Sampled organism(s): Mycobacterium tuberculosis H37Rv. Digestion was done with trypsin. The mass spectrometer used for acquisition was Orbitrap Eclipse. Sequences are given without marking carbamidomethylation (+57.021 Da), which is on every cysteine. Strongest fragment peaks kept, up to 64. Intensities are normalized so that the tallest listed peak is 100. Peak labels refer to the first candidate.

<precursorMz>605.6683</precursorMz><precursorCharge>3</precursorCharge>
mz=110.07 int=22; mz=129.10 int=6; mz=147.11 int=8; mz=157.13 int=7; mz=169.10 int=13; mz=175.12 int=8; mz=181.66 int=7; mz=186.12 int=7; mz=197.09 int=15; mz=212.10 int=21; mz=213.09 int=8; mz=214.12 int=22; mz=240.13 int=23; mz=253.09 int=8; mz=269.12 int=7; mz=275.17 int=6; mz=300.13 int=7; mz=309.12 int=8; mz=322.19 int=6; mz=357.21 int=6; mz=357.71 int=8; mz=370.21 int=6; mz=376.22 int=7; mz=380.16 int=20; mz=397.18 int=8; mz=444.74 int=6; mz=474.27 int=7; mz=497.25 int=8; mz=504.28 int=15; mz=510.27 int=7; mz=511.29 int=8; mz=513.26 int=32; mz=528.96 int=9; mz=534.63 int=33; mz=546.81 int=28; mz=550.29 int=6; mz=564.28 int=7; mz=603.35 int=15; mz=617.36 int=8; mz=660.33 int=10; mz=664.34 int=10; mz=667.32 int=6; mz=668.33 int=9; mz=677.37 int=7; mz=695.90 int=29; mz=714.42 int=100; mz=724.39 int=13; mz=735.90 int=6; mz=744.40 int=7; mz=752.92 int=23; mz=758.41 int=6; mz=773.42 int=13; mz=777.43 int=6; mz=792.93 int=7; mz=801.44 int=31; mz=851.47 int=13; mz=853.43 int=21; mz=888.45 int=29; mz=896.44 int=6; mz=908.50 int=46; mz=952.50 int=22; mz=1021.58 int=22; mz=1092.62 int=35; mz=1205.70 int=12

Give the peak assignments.
y1+: 147.11
y3+: 275.17
y4+: 376.22
y6+: 504.28
y7+: 617.36
y8+: 714.42
y8++: 357.71
y9+: 851.47
y10+: 908.50
y11+: 1021.58
y11++: 511.29
y12+: 1092.62
y12++: 546.81
y13+: 1205.70
y13++: 603.35
y16++: 695.90
y17++: 752.92
y18++: 801.44
y18+++: 534.63
b2+: 214.12
y1-H2O+: 129.10
y17-NH3++: 744.40
y18-NH3++: 792.93
b2-NH3+: 197.09
a2+: 186.12
int. NP: 212.10
int. PNG: 269.12
int. NGGA: 300.13
int. PNGGA: 397.18
int. PNGGAI: 510.27
imm H: 110.07

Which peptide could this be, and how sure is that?
- VNPNGGAIALGHPLGATGAK: confident, 99%